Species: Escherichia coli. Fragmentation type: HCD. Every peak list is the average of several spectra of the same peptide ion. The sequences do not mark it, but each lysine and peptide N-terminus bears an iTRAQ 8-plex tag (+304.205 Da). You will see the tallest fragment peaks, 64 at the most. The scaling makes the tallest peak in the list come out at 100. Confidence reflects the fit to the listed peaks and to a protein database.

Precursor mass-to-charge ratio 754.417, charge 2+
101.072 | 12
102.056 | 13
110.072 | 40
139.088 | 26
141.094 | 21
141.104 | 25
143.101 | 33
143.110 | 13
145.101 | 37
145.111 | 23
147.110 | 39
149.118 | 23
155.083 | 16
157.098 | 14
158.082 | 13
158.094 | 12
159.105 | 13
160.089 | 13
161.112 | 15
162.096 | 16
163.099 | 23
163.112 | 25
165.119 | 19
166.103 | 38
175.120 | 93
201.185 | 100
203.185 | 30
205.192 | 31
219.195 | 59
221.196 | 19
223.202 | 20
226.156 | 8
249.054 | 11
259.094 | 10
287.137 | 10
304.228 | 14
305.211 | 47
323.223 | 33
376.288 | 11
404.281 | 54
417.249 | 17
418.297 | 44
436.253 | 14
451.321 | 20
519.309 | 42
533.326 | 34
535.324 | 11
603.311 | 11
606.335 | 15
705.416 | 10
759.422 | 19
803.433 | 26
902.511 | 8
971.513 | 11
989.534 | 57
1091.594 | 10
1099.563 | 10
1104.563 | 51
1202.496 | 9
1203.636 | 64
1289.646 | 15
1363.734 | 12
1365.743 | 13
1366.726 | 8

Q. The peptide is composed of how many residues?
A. Residue count: 11.

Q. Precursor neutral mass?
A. By the relation M = (m/z − 1.00728) × 2, M is 1506.819 Da.

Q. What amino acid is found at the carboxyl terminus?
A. That is arginine (R).

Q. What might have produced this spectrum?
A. VDSVSLGEIER, confident

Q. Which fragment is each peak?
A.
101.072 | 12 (unassigned)
102.056 | 13 (Imm-E)
110.072 | 40 (unassigned)
139.088 | 26 (unassigned)
141.094 | 21 (unassigned)
141.104 | 25 (unassigned)
143.101 | 33 (unassigned)
143.110 | 13 (unassigned)
145.101 | 37 (unassigned)
145.111 | 23 (unassigned)
147.110 | 39 (unassigned)
149.118 | 23 (unassigned)
155.083 | 16 (unassigned)
157.098 | 14 (unassigned)
158.082 | 13 (unassigned)
158.094 | 12 (y1-NH3)
159.105 | 13 (unassigned)
160.089 | 13 (unassigned)
161.112 | 15 (unassigned)
162.096 | 16 (unassigned)
163.099 | 23 (unassigned)
163.112 | 25 (unassigned)
165.119 | 19 (unassigned)
166.103 | 38 (unassigned)
175.120 | 93 (y1)
201.185 | 100 (unassigned)
203.185 | 30 (unassigned)
205.192 | 31 (unassigned)
219.195 | 59 (unassigned)
221.196 | 19 (unassigned)
223.202 | 20 (unassigned)
226.156 | 8 (unassigned)
249.054 | 11 (unassigned)
259.094 | 10 (unassigned)
287.137 | 10 (y2-NH3)
304.228 | 14 (unassigned)
305.211 | 47 (cleaved tag)
323.223 | 33 (unassigned)
376.288 | 11 (a1)
404.281 | 54 (b1)
417.249 | 17 (y3)
418.297 | 44 (unassigned)
436.253 | 14 (unassigned)
451.321 | 20 (unassigned)
519.309 | 42 (b2)
533.326 | 34 (unassigned)
535.324 | 11 (unassigned)
603.311 | 11 (y5)
606.335 | 15 (b3)
705.416 | 10 (b4)
759.422 | 19 (unassigned)
803.433 | 26 (y7)
902.511 | 8 (y8)
971.513 | 11 (y9-H2O)
989.534 | 57 (y9)
1091.594 | 10 (b8)
1099.563 | 10 (unassigned)
1104.563 | 51 (y10)
1202.496 | 9 (unassigned)
1203.636 | 64 (unassigned)
1289.646 | 15 (unassigned)
1363.734 | 12 (unassigned)
1365.743 | 13 (unassigned)
1366.726 | 8 (unassigned)

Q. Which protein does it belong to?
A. Diaminopimelate decarboxylase (lysA, P00861), residues 72 to 82.